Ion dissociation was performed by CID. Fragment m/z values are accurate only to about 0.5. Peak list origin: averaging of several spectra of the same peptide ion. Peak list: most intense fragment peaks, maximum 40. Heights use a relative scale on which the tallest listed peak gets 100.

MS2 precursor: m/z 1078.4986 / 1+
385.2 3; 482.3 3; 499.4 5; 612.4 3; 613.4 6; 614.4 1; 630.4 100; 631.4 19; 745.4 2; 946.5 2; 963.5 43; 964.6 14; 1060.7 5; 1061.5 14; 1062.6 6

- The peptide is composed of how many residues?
  Residue count: 9.

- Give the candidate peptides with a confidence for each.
  DFADMPNLR
Probability correct: 99%

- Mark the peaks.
  * 499.4 = y_4
* 630.4 = y_5
* 631.4 = y_5 isotope
* 963.5 = y_8
* 964.6 = y_8 isotope
* 1061.5 = precursor-NH3

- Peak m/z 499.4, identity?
  That peak, m/z 499.4, is y_4: the last 4 residues (PNLR), charge 1+.

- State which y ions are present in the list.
  y4, y5 and y8.